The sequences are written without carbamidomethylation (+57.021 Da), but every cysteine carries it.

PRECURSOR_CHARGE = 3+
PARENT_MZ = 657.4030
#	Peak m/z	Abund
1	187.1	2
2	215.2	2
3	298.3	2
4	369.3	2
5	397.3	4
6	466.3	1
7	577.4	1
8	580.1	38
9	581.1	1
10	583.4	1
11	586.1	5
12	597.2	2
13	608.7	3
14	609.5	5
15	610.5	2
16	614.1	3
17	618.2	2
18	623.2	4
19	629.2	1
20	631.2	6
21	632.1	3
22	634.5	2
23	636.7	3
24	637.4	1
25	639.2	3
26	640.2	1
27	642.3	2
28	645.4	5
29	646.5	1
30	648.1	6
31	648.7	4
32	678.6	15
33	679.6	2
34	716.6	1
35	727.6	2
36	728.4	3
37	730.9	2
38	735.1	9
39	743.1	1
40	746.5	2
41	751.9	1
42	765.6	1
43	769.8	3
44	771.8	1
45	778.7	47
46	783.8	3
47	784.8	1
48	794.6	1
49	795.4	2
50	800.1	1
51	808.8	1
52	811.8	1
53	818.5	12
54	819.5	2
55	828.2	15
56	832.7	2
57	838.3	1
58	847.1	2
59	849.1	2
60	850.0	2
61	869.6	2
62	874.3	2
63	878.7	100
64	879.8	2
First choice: TLTVSIPLVDLLKPFSVK
Confidence in the match: firm
Competing matches: -
Formula: C94H160N20O25
Mass error: +0.4 ppm
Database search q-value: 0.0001
Neutral mass: 1969.187 Da
Order not shown by the fragments: T1-L2, P7-L11, L12-K18
Peak labels: 397.3 is b4-H2O | 580.1 is y16-H2O 3+ | 678.6 is y12 2+ | 735.1 is y13 2+ | 778.7 is y14 2+ | 818.5 is y7 | 819.5 is y7 M+1 | 828.2 is y15 2+ | 878.7 is y16 2+

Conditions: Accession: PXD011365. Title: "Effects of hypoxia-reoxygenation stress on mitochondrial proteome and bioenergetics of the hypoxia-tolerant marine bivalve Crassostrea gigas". Sample source (organism): Magallana gigas. Recorded for this sample: material: gill mitochondria; extract: phosphoprotein-enriched mitochondrial proteins. Digestion protease: trypsin. Fragment tolerance: 0.5 m/z.